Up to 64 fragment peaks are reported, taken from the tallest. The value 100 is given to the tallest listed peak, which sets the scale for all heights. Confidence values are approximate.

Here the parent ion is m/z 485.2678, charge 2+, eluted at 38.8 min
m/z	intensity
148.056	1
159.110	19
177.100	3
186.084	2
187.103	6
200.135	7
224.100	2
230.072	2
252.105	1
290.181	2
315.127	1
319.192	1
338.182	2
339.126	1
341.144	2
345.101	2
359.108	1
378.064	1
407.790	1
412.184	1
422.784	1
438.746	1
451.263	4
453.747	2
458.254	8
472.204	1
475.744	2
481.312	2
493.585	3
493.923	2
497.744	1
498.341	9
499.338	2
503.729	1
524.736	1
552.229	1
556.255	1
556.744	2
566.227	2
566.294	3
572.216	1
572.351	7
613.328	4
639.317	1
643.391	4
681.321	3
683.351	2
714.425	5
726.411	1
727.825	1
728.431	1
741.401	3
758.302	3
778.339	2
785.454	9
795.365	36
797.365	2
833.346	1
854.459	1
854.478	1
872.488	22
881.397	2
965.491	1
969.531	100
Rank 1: PSGTEPIIR
P(correct): 70%
Observed mass: 968.521 Da
Matched peaks: {"b3-H2O": 224.100, "b5": 472.204, "y4-NH3": 481.312, "y4": 498.341, "y6": 728.431, "y7": 785.454, "y8-H2O": 854.478, "y8": 872.488}

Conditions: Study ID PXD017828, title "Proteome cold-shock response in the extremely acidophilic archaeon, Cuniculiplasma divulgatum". The sample originates from Cuniculiplasma divulgatum. Sample conditions: strain: S5 (JCM 30642T); material: cells; medium: modified DSMZ medium 88. Proteolysis: trypsin.